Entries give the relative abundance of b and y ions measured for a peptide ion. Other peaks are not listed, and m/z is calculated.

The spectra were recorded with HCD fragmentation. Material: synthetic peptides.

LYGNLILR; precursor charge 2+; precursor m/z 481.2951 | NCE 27
175.119[4](y1) 277.155[12](b2) 288.203[5](y2) 334.176[2](b3)
401.287[9](y3) 424.753[4](y7++) 448.219[2](b4) 514.371[6](y4)
561.303[1](b5) 628.414[7](y5) 685.436[100](y6) 848.499[29](y7)

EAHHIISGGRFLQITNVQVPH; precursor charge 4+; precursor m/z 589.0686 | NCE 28
156.077[29](y1) 240.632[1](y4++) 253.130[100](y2) 290.166[4](y5++)
294.648[4](b5++) 338.146[7](b3) 347.188[1](y6++) 351.190[7](b6++)
352.198[14](y3) 394.706[3](b7++) 397.711[3](y7++) 440.239[1](b12+++)
475.205[15](b4) 480.257[18](y4) 482.925[18](b13+++) 520.620[2](b14+++)
554.302[10](b15+++) 579.325[14](y5) 588.289[22](b5) 592.316[2](b16+++)
625.339[4](b17+++) 659.854[9](b12++) 693.368[19](y6) 701.373[6](b6)
718.396[5](y19+++) 723.884[62](b13++) 733.399[1](b20+++) 780.426[22](b14++)
783.431[4](y14++) 788.405[2](b7) 794.416[10](y7) 826.947[22](y15++)
830.950[6](b15++) 883.489[2](y16++) 887.971[16](b16++) 907.500[2](y8)
937.505[3](b17++) 1001.534[2](b18++)

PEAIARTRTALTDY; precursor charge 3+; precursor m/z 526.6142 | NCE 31
182.081[50](y1) 227.103[21](b2) 297.108[19](y2) 298.140[6](b3)
398.156[2](y3) 411.224[2](b4) 448.259[2](b8++) 470.740[2](y8++)
498.783[1](b9++) 534.301[5](b10++) 584.309[4](y10++) 590.844[10](b11++)
640.852[11](y11++) 641.367[31](b12++) 676.370[86](y12++) 698.881[97](b13++)
740.891[100](y13++) 940.473[1](y8)

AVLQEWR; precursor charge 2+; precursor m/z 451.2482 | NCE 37
171.113[40](b2) 175.119[40](y1) 284.197[2](b3) 361.198[64](y2)
490.241[40](y3) 618.299[69](y4) 731.383[100](y5) 830.452[3](y6)

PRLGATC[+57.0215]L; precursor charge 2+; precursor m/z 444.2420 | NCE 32
132.102[47](y1) 248.156[7](b5++) 254.161[25](b2) 292.133[47](y2)
298.679[13](b6++) 367.245[3](b3) 378.695[6](b7++) 393.180[2](y3)
424.267[11](b4) 495.304[61](b5) 596.352[100](b6) 756.382[26](b7)
790.424[6](y7)

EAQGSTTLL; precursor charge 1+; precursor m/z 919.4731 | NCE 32
201.087[55](b2) 245.186[30](y2) 329.146[100](b3) 346.234[6](y3)
386.167[56](b4) 447.281[7](y4) 473.199[43](b5) 574.247[14](b6)
675.294[24](b7) 719.393[11](y7) 788.378[15](b8)

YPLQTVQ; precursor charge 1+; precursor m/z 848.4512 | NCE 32
147.076[53](y1) 246.145[27](y2) 261.123[78](b2) 347.193[6](y3)
374.207[44](b3) 475.251[20](y4) 502.266[100](b4) 603.314[54](b5)
685.388[25](y6) 702.382[31](b6)